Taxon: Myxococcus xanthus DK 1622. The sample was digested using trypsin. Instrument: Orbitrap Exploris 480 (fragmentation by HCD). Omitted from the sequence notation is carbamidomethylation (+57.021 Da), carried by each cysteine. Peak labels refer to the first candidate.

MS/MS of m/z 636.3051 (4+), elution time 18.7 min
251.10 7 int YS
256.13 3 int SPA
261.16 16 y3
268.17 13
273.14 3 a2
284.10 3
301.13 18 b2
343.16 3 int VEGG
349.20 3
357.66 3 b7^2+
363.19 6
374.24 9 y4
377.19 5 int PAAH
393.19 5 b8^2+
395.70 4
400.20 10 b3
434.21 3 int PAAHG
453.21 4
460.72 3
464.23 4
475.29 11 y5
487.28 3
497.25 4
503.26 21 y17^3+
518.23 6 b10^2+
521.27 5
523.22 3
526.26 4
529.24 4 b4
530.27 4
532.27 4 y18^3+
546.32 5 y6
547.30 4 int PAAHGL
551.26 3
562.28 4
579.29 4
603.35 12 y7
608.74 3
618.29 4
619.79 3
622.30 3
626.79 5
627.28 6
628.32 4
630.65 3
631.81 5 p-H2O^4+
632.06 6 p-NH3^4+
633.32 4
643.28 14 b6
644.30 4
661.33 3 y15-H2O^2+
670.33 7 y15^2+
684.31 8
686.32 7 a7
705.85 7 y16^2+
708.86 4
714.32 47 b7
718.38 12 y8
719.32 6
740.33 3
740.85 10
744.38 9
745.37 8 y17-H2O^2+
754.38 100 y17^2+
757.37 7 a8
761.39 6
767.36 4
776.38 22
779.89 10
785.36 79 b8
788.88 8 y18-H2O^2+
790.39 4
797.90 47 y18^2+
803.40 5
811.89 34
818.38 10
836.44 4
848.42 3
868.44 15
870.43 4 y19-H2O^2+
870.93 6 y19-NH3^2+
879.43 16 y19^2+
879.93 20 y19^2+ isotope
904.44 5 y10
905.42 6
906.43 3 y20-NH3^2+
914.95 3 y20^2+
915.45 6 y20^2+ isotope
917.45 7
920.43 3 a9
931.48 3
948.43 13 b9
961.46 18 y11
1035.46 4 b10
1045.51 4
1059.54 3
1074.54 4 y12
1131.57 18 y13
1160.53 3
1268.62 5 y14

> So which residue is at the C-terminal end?
The residue is lysine (K).

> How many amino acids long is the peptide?
It contains 27 residues.

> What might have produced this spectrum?
YHVEGGAAYSPAAHGLGGEDGATLGGK, secure

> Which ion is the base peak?
The ion y17^2+ accounts for m/z 754.38: the last 17 residues (PAAHGLGGEDGATLGGK), charge 2+.

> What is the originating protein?
Lipoprotein (MXAN_6622, Q1CXY3), residues 115 to 141.

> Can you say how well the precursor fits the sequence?
Calculated m/z: 636.3044; error: +1.1 ppm.